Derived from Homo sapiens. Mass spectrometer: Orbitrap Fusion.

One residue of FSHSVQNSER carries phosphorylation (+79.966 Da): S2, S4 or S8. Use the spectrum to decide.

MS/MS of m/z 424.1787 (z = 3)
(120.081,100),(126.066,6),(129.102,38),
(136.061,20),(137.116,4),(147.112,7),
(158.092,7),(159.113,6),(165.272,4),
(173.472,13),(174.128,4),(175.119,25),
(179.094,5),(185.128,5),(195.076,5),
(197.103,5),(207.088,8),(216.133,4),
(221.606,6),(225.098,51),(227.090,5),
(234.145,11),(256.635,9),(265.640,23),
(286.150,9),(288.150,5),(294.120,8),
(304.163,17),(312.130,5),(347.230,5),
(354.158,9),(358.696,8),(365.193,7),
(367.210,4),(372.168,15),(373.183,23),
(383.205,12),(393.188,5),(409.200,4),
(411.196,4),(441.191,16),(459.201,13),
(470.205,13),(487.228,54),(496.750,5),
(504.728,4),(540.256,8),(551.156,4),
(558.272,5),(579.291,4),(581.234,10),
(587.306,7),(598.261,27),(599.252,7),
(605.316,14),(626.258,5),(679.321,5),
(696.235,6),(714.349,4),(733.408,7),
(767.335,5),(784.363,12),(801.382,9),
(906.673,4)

The modification must be on S8, not on S4, to fit b4 at 459.201 and b5 at 558.272. b3 at 372.168, b4 at 459.201 and b5 at 558.272 will fit S8 but will not fit S2. The modification is on S8: FSHSVQNS[Phospho]ER.

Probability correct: 0.99
Annotation:
* 175.119 = y1
* 304.163 = y2
* 372.168 = b3
* 459.201 = b4
* 558.272 = b5
* 158.092 = y1-NH3
* 286.150 = y2-H2O
* 373.183 = y3-H3PO4
* 487.228 = y4-H3PO4
* 696.235 = y5-NH3
* 714.349 = y6-H3PO4
* 801.382 = y7-H3PO4
* 354.158 = b3-H2O
* 441.191 = b4-H2O
* 540.256 = b5-H2O
* 197.103 = internal SH-CO
* 207.088 = internal SH-H2O
* 225.098 = internal SH
* 294.120 = internal SHS-H2O
* 312.130 = internal SHS
* 411.196 = internal SHSV
* 120.081 = imm F